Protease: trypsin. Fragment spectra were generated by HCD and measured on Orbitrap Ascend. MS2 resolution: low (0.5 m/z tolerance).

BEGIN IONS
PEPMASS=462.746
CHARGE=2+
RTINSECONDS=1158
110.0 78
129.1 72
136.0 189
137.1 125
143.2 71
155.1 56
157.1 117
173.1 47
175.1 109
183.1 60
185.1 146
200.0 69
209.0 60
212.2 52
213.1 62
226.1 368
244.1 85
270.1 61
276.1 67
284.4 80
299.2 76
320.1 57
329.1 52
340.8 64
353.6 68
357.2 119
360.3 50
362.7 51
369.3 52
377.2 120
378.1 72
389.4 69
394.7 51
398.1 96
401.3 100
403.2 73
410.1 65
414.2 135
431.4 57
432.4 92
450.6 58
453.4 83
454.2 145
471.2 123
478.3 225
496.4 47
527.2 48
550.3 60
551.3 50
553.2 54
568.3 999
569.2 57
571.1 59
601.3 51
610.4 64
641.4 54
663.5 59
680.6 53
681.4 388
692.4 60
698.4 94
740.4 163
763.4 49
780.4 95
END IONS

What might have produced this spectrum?
  GSVLPNSDK(+8): near certain, 99%

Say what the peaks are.
155.1 (y1) | 226.1 (b3-H2O) | 244.1 (b3) | 270.1 (y2) | 357.2 (y3 or b4) | 471.2 (y4) | 568.3 (y5) | 569.2 (y5 iso1) | 681.4 (y6) | 763.4 (y7-NH3) | 780.4 (y7)

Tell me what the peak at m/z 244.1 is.
The peak at m/z 244.1 belongs to b3, i.e. the first 3 residues (GSV), charge 1+.

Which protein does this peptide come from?
Sterol carrier protein 2 (SCP2, P22307), residues 483 to 491.

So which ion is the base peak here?
The peak at m/z 568.3 is y5: the last 5 residues (PNSDK), charge 1+.